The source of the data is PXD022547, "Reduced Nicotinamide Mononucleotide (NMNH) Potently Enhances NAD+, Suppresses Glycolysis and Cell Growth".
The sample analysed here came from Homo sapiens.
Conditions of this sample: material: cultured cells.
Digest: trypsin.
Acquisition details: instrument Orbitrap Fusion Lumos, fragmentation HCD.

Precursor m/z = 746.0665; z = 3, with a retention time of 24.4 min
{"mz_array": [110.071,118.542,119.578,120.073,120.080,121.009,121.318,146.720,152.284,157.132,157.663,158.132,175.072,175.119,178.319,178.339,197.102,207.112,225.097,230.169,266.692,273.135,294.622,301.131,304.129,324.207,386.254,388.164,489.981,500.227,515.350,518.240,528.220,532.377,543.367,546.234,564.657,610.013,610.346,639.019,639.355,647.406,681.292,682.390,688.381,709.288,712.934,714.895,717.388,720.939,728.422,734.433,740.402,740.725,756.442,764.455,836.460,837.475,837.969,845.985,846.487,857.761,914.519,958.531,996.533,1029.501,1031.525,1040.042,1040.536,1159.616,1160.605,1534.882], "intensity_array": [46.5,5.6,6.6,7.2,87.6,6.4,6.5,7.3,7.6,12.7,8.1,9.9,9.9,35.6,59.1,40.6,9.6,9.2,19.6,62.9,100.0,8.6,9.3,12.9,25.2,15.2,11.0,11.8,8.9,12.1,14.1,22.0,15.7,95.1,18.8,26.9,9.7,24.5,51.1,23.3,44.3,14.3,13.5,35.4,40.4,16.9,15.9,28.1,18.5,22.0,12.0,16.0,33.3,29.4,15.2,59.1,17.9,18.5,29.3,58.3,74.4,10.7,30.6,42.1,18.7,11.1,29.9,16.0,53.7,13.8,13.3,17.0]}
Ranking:
  SSFSHYSGLK[TMT6plex]HEDK[TMT6plex]R (prob. 0.99)
Modifications: a TMT 6/10/11-plex tag on K10 and a TMT 6/10/11-plex tag on K14
Formula: C93[13C]8H156N26[15N]2O29
Explained intensity: 57%
Source protein: SERPINE1 mRNA-binding protein 1 (SERBP1, Q8NC51)
Species: Homo sapiens
Neutral mass: 2235.178 Da
Interpreted peaks: {"H immonium": 110.071, "F immonium": 120.080, "b2": 175.072, "y1": 175.119, "internal-SH-CO": 197.102, "internal-SH": 225.097, "whole tag": 230.169, "y2 2+": 266.692, "internal-HY-CO": 273.135, "internal-HY": 301.131, "b3-H2O": 304.129, "y3 2+": 324.207, "internal-SHY": 388.164, "y2-NH3": 515.350, "a5": 518.240, "b5-H2O": 528.220, "y2": 532.377, "b5": 546.234, "y12 3+": 639.019, "y12 3+ iso1": 639.355, "y3": 647.406, "b6": 709.288, "y8 2+": 720.939, "p-NH3 3+": 740.402, "y9 2+": 764.455, "y10-NH3 2+": 837.475, "y10-NH3 2+ iso1": 837.969, "y10 2+": 845.985, "y10 2+ iso1": 846.487, "y11 2+": 914.519}